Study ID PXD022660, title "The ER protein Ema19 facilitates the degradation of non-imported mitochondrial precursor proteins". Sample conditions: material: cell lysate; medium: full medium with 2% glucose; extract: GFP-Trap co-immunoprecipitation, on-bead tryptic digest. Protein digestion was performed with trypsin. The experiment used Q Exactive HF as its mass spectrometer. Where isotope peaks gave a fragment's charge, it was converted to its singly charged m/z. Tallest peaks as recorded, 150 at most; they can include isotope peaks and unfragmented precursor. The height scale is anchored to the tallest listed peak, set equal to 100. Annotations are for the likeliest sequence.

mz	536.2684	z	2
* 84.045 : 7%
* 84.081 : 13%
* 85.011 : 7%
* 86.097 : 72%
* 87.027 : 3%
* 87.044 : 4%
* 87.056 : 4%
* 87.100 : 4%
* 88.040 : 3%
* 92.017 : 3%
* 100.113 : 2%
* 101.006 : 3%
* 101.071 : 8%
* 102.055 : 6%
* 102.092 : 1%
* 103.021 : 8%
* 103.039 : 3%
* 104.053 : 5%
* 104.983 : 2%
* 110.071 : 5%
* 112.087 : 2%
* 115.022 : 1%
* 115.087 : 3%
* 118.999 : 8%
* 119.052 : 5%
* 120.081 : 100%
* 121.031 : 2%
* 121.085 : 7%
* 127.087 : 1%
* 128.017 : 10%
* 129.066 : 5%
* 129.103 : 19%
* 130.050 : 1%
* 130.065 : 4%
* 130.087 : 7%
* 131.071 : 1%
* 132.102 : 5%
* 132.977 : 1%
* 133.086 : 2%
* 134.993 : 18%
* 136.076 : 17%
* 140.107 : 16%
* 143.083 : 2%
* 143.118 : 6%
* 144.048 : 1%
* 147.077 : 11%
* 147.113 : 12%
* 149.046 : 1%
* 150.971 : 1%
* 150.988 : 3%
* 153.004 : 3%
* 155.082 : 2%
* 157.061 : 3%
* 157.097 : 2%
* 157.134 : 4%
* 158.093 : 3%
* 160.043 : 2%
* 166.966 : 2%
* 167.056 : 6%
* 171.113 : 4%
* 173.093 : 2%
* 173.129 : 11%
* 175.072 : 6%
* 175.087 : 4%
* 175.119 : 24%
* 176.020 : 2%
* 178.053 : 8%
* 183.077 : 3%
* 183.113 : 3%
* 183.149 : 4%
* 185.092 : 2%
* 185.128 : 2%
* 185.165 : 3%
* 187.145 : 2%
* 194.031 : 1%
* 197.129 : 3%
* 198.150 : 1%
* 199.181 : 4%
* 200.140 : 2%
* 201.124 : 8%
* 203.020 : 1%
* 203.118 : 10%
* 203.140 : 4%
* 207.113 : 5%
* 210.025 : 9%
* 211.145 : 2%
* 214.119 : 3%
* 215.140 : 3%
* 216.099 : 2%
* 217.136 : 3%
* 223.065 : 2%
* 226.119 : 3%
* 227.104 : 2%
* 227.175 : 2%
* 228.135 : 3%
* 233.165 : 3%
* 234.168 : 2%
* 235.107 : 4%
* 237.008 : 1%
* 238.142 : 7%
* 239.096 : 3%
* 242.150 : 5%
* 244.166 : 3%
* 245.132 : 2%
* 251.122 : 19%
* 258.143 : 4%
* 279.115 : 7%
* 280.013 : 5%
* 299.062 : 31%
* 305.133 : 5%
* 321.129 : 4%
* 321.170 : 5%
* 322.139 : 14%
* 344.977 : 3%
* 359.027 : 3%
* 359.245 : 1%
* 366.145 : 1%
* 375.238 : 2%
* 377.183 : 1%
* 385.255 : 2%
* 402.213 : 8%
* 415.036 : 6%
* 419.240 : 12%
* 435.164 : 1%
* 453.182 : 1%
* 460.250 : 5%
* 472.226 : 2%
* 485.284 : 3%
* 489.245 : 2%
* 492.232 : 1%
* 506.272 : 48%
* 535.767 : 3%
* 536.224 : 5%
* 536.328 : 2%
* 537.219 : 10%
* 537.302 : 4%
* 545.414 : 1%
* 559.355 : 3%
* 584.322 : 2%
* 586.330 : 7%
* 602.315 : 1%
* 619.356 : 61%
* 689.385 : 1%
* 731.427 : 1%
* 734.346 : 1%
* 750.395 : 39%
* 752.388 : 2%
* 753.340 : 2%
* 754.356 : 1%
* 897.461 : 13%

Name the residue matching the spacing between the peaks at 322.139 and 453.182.
gap=131.043; residue=methionine (M); residue mass=131.040

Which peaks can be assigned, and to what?
175.12 y(1) +R | 419.24 y(3) +PF | 506.27 y(4) +S | 619.36 y(5) +L | 750.40 y(6) +M | 897.46 y(7) +F | 175.07 b(2) +SS | 322.14 b(3) +F | 453.18 b(4) +M | 158.09 y(1)-NH3 | 402.21 y(3)-NH3 | 489.25 y(4)-NH3 | 157.06 b(2)-H2O | 435.16 b(4)-H2O | 147.08 a(2) | 157.10 int. SP-CO | 173.13 int. LS-CO | 183.11 int. LS-H2O | 185.09 int. SP | 201.12 int. LS | 207.11 int. SF-CO | 217.14 int. ML-CO | 235.11 int. SF | 245.13 int. ML | 251.12 int. FM-CO | 279.12 int. FM | 366.15 int. SFM | 86.10 L/I immonium | 104.05 M immonium | 112.09 R-NH3 immonium | 120.08 F immonium | 121.09 F immonium+i

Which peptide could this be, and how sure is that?
SSFMLSPFR
Confidence: 99%

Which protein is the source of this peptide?
BEM1-interacting protein 2 (BOI2, P39969, Saccharomyces cerevisiae), residues 647 to 655.

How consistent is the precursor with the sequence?
Since the calculated m/z is 536.2682, the error works out to +0.3 ppm.